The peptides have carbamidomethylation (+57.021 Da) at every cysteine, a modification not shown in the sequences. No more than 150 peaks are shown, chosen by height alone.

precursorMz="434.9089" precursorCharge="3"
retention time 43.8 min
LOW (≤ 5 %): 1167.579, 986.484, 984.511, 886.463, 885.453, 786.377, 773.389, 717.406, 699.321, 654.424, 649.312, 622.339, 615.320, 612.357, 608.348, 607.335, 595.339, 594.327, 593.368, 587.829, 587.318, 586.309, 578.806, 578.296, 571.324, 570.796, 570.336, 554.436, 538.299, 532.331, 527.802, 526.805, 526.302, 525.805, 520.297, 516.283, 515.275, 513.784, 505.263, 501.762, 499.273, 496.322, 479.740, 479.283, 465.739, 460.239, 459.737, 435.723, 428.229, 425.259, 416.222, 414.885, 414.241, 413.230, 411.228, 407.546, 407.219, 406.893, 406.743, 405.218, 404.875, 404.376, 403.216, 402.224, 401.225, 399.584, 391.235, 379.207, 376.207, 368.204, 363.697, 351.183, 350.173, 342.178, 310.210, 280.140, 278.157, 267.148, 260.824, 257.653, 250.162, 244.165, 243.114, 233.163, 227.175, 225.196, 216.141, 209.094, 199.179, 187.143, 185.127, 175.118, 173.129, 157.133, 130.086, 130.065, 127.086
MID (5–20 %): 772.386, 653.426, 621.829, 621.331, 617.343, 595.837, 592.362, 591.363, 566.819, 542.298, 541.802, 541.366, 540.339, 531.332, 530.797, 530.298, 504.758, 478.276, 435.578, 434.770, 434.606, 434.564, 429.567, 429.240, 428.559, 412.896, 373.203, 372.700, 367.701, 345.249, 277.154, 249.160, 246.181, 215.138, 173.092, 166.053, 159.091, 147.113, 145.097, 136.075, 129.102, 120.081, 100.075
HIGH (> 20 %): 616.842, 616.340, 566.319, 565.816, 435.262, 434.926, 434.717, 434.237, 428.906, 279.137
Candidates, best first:
#1 ATARWWWVVK (almost certain, 99%)
Elemental formula: C65H91N17O12
Monoisotopic mass: 1301.7033 Da
Cleavages seen: 8 of 9
Precursor neutral mass: 1301.705 Da
Labelled peaks:
mz,ion
147.113,y1
246.181,y2
345.249,y3
173.129,y3^2
531.332,y4
717.406,y5
530.298,y7^2
565.816,y8^2
616.340,y9^2
411.228,y9^3
173.092,b2
586.309,b5
772.386,b6
479.740,b7^2
578.806,b9^2
129.102,y1-H2O
130.086,y1-NH3
257.653,y4-NH3^2
607.335,y9-H2O^2
145.097,a2
428.906,precursor-H2O^3
515.275,internal-TARW
159.091,imm W
429.240,precursor-H2O^3 iso1
530.797,y7^2 iso1
532.331,y4 iso1
566.319,y8^2 iso1
566.819,y8^2 iso2
616.842,y9^2 iso1
617.343,y9^2 iso2
773.389,b6 iso1

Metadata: Recorded for this sample: run type: standard. Fragmentation | HCD. Sample: chemically synthesised peptides.